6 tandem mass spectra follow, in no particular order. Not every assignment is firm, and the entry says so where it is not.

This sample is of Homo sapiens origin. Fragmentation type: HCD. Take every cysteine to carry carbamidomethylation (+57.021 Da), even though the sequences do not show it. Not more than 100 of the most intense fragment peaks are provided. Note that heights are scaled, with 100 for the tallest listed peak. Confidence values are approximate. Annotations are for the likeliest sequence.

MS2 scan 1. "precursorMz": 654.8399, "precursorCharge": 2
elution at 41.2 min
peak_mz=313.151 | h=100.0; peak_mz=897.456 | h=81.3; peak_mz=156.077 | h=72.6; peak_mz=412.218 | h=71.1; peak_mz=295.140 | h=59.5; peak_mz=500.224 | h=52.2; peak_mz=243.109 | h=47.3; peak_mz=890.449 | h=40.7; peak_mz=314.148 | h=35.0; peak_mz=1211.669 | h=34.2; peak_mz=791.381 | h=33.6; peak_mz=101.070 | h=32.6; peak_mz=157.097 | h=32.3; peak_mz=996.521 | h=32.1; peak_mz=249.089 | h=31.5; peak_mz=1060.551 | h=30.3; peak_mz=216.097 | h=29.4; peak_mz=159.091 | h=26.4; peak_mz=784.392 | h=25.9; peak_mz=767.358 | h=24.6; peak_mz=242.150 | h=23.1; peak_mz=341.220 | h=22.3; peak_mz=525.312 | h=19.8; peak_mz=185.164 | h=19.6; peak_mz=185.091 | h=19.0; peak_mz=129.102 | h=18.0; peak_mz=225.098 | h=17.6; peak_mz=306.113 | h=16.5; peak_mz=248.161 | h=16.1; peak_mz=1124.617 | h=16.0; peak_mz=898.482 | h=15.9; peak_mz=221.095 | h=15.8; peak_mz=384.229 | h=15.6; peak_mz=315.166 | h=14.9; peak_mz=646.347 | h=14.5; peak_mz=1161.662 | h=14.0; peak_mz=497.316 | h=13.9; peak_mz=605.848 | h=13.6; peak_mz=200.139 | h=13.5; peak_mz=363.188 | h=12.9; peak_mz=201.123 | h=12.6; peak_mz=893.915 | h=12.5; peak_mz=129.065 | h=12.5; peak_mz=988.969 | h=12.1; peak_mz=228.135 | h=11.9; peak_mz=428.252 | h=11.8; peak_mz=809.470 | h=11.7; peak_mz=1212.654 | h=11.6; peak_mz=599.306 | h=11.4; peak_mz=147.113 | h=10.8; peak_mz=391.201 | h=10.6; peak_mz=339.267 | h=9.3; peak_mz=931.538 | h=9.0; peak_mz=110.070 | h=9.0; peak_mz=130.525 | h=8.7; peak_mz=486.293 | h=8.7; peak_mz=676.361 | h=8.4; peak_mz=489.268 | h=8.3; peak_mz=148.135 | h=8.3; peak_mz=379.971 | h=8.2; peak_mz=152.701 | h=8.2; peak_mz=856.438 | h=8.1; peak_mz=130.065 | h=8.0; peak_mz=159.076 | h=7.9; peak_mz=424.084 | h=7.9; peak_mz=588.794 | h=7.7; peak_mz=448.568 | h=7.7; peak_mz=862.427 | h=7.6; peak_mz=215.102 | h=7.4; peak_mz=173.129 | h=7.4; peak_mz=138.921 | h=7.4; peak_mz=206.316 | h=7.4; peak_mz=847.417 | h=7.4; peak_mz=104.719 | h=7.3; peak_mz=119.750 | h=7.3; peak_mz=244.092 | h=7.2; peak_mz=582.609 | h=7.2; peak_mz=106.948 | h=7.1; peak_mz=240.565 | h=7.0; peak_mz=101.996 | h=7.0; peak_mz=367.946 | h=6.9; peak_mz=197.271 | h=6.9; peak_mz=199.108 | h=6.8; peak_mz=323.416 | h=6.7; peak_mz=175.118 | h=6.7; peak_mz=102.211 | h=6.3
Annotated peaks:
156.077: y1
243.109: y2
314.148: y3
500.224: y4
897.456: y8
996.521: y9
185.091: b2
313.151: b3
412.218: b4
225.098: y2-H2O
295.140: b3-H2O
157.097: a2
159.076: AS internal
200.139: QV-CO internal
216.097: SQ internal
228.135: QV internal
242.150: LQ internal
315.166: SQV internal
341.220: QVL internal
428.252: SQVL internal
101.070: imm. Q
110.070: imm. H
159.091: imm. W
Peptide: PSQVLQGVWASH
Confidence in the match: 99%
Not ruled out: -
Formula: C59H89N17O17
Error: +2.3 ppm
Neutral mass: 1307.665 Da

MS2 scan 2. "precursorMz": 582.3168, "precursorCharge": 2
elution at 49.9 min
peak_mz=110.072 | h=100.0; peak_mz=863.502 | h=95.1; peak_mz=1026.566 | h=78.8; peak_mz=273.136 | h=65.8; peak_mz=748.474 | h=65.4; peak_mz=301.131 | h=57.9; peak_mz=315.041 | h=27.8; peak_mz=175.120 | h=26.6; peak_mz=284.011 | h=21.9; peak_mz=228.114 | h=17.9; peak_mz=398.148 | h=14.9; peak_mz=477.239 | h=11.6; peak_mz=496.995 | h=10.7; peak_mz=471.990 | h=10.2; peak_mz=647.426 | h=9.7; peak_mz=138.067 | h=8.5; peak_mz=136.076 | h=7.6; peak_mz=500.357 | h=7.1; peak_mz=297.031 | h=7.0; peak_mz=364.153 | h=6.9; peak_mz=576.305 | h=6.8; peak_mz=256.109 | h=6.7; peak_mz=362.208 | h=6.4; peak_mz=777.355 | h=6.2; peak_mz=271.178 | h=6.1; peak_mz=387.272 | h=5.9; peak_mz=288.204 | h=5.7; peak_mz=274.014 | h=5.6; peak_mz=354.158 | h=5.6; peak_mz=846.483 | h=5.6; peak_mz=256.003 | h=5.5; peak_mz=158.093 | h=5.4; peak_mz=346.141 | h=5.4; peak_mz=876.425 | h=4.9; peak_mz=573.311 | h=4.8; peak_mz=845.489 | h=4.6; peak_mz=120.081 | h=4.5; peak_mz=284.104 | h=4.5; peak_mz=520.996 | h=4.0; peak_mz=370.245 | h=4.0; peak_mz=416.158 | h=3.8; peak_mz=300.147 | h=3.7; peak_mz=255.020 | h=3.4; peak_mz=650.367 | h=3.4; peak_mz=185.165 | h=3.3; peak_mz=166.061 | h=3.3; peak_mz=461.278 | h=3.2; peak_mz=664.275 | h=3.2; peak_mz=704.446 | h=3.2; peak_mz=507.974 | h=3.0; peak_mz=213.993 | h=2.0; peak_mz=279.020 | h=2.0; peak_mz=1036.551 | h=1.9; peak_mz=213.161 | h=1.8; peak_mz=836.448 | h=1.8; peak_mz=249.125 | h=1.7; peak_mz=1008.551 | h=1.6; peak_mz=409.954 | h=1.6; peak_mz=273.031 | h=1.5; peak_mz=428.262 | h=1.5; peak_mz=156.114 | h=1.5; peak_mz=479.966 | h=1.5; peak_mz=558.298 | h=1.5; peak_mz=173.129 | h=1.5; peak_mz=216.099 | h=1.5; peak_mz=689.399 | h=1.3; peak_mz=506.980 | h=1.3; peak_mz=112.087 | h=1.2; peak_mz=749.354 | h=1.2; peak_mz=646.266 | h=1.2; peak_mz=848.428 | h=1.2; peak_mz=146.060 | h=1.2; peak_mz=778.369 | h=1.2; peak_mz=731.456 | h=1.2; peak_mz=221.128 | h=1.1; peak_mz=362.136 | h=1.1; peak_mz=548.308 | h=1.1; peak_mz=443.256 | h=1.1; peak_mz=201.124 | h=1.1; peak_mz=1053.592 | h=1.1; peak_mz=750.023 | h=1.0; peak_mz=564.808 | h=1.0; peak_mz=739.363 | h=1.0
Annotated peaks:
175.120: y1
288.204: y2
387.272: y3
500.357: y4
647.426: y5
748.474: y6
863.502: y7
1026.566: y8
301.131: b2
416.158: b3
664.275: b5
777.355: b6
876.425: b7
158.093: y1-NH3
271.178: y2-NH3
370.245: y3-NH3
845.489: y7-H2O
846.483: y7-NH3
1008.551: y8-H2O
398.148: b3-H2O
646.266: b5-H2O
273.136: a2
848.428: a7
573.311: prec-H2O^2+
185.165: LV-CO internal
213.161: LV internal
221.128: TF-CO internal
249.125: TF internal
346.141: DTF-H2O internal
362.208: TFL internal
364.153: DTF internal
461.278: TFLV internal
477.239: DTFL internal
110.072: imm. H
112.087: imm. R-NH3
120.081: imm. F
136.076: imm. Y
Peptide: HYDTFLVIR
Confidence in the match: 99%
Not ruled out: -
Formula: C55H82N14O14
Error: +4.8 ppm
Neutral mass: 1162.619 Da

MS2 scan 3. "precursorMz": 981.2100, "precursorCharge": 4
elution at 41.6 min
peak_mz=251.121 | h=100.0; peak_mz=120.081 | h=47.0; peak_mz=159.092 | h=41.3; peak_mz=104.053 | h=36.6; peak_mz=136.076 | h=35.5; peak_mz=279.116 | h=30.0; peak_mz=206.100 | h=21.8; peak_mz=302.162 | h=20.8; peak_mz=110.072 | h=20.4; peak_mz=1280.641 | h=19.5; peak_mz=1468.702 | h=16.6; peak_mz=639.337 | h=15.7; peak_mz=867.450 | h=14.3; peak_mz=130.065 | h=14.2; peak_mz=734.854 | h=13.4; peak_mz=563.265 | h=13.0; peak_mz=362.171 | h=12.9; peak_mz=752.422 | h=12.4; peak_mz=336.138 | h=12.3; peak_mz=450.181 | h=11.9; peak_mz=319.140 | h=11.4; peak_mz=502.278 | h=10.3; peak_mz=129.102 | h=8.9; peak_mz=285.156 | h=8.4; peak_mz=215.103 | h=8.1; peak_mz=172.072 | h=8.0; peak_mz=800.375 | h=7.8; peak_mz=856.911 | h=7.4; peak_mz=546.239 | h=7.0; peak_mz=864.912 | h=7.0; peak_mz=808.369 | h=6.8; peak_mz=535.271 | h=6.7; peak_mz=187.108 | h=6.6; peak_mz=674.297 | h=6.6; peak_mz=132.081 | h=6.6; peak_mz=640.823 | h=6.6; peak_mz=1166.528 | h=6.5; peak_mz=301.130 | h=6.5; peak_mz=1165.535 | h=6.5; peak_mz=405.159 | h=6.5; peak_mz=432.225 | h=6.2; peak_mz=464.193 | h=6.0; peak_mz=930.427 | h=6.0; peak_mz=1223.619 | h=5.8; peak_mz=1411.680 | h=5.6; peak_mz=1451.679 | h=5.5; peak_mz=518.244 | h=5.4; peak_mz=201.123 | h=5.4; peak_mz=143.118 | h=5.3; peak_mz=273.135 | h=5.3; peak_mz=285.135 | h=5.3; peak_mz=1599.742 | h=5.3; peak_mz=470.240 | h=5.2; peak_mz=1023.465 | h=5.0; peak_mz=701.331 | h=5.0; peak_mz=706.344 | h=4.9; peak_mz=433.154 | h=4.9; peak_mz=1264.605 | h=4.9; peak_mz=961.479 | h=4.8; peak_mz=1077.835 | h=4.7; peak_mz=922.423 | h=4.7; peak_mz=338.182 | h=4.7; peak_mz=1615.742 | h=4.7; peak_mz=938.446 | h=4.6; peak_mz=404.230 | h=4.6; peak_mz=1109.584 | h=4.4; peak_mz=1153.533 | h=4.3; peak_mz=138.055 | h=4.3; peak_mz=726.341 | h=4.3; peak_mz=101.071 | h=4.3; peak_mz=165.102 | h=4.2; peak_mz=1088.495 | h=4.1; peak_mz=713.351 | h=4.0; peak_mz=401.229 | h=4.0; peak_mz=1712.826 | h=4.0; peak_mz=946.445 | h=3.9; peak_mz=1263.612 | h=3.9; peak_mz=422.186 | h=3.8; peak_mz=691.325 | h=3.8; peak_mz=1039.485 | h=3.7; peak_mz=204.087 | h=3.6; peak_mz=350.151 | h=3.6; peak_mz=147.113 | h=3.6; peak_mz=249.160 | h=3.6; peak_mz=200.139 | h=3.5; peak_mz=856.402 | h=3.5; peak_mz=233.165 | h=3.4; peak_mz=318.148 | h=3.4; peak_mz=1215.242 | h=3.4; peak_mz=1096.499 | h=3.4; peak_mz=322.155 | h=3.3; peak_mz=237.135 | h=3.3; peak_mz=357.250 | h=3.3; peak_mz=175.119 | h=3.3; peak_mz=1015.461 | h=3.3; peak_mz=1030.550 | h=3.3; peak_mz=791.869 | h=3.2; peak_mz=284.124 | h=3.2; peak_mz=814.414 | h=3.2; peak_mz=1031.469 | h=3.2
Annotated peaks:
726.341: y18^3+
938.446: y24^3+
1077.835: y28^3+
1215.242: y32^3+
279.116: b2
336.138: b3
450.181: b4
563.265: b5
691.325: b6
930.427: b17^2+
1023.465: b18^2+
285.135: y2-H2O
1263.612: y11-H2O
1264.605: y11-NH3
1451.679: y13-H2O
791.869: y14-H2O^2+
433.154: b4-NH3
546.239: b5-NH3
674.297: b6-NH3
1096.499: b19-NH3^2+
251.121: a2
422.186: a4
535.271: a5
172.072: GN internal
201.123: TV internal
237.135: HV internal
273.135: NW-CO internal
285.156: GNL internal
301.130: NW internal
319.140: FGN internal
322.155: WY-CO internal
338.182: HTV internal
350.151: WY internal
432.225: FGNL internal
464.193: NWY internal
101.071: imm. Q
104.053: imm. M
110.072: imm. H
120.081: imm. F
136.076: imm. Y
159.092: imm. W
Peptide: MFGNLQGLTM[+15.9949]HVGDEVNWYLMGMGNEIDLHTVHF
Confidence in the match: 45%
Not ruled out: MFGNLQGLTMHVGDEVNWYLM[+15.9949]GMGNEIDLHTVHF 35%; MFGNLQGLTMHVGDEVNWYLMGM[+15.9949]GNEIDLHTVHF 10%
Neutral mass: 3920.811 Da

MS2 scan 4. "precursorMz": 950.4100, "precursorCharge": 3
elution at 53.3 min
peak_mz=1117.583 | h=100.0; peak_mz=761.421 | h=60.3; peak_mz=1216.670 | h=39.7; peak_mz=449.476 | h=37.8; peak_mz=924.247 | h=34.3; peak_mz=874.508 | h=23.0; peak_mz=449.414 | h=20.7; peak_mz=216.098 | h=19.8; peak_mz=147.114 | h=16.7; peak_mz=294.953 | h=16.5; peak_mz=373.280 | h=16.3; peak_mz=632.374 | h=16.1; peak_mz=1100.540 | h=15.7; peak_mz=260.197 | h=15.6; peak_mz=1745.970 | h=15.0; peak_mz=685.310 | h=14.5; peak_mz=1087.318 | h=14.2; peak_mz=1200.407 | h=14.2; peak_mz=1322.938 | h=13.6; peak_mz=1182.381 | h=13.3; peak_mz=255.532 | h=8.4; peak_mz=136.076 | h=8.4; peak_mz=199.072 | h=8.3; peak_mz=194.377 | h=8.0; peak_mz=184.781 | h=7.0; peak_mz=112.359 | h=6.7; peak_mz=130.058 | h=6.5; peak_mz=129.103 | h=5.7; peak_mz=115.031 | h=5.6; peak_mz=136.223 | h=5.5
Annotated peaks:
147.114: y1
260.197: y2
373.280: y3
632.374: y5
761.421: y6
874.508: y7
1117.583: y9
1216.670: y10
129.103: y1-H2O
216.098: SQ internal
136.076: imm. Y
Peptide: GCECEMGTYLSESQVNEIEMQLLK selected as M+1
Confidence in the match: 65%
Not ruled out: GCECEMGTYLSESQ[+0.9840]VNEIEMQLLK 20%
Neutral mass: 2848.208 Da (M+1 peak)

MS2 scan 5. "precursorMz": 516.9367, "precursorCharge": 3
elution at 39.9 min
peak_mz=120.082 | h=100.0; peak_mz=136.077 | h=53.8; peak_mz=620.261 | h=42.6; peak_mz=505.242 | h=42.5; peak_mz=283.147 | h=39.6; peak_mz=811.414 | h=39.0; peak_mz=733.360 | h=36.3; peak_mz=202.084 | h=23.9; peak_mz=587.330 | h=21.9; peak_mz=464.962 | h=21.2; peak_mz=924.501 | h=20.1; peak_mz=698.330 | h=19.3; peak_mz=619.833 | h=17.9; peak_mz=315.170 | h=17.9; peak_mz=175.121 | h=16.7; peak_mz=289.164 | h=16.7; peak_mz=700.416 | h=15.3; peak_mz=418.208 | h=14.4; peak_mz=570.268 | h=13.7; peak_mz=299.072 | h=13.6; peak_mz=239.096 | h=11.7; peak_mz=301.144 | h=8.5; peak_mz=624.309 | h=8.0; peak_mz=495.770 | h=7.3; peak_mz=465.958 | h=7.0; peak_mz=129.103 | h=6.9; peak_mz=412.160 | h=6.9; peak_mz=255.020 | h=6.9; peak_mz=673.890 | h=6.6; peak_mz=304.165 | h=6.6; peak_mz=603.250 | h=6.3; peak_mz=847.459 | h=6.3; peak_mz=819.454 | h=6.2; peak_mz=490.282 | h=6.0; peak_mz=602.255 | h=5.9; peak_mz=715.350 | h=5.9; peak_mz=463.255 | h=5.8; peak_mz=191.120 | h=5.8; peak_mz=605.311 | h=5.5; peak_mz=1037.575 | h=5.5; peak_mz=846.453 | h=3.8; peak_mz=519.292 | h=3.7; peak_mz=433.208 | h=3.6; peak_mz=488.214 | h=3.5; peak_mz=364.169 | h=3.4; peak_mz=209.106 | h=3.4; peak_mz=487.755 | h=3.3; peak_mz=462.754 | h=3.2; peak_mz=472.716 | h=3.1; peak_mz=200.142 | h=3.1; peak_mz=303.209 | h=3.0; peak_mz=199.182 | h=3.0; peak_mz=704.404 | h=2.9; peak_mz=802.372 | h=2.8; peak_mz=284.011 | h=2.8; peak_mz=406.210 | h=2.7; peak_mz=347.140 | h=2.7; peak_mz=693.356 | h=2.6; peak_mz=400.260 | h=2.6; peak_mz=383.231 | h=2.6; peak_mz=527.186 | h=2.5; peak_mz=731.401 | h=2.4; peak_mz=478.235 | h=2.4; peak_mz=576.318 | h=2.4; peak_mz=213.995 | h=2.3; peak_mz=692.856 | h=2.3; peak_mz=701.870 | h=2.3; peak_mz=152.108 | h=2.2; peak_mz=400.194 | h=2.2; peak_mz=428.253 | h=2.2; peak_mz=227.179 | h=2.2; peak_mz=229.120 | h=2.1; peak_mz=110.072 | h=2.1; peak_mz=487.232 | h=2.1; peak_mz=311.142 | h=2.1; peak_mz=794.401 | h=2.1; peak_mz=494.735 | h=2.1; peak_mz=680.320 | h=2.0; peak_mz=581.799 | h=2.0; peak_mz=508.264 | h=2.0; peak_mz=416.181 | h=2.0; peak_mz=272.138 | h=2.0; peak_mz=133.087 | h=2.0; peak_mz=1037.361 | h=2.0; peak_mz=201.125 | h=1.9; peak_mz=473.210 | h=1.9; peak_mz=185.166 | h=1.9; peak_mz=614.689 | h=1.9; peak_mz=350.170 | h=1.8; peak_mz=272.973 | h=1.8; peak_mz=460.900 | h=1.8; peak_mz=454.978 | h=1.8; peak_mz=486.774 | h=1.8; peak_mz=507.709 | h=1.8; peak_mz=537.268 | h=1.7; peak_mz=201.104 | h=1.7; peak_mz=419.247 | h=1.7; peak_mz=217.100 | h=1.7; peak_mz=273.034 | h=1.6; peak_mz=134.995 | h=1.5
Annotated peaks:
175.121: y1
304.165: y2
433.208: y3
570.268: y4
698.330: y5
811.414: y6
406.210: y6^2+
924.501: y7
462.754: y7^2+
1037.575: y8
519.292: y8^2+
576.318: y9^2+
619.833: y10^2+
311.142: b2
416.181: y3-NH3
680.320: y5-H2O
692.856: y11-NH3^2+
283.147: a2
199.182: LI-CO internal
202.084: SN internal
227.179: LI internal
315.170: SNL internal
428.253: SNLI internal
478.235: YSNL internal
110.072: imm. H
120.082: imm. F
136.077: imm. Y
693.356: y11-NH3^2+ 13C
Peptide: FYSNLILQHEER
Confidence in the match: 99%
Not ruled out: -
Formula: C70H105N19O21
Error: +9.7 ppm
Neutral mass: 1547.788 Da

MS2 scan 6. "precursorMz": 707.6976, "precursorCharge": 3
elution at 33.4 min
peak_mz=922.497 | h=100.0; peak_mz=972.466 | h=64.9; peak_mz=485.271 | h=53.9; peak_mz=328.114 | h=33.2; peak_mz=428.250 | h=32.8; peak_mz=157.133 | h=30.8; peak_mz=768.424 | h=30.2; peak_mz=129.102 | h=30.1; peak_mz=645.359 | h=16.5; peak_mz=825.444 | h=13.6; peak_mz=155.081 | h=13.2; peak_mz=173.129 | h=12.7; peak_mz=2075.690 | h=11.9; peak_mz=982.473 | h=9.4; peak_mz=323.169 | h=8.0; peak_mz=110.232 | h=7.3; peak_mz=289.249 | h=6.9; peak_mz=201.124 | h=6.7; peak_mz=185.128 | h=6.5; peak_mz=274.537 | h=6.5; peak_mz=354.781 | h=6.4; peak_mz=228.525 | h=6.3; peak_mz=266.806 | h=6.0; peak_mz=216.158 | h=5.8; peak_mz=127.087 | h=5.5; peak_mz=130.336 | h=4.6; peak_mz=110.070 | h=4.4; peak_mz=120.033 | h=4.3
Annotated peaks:
428.250: y4
485.271: y5
768.424: y8
825.444: y9
922.497: y10
645.359: b7
972.466: b10
129.102: y1-H2O
127.087: PG-CO internal
155.081: PG internal
157.133: AL-CO internal
173.129: LS-CO internal
185.128: AL internal
201.124: LS internal
328.114: PDD internal
Peptide: KALSGTSPDDVQPGPSVGPPSK
Confidence in the match: 90%
Not ruled out: -
Formula: C91H149N25O33
Error: -1.9 ppm
Neutral mass: 2120.071 Da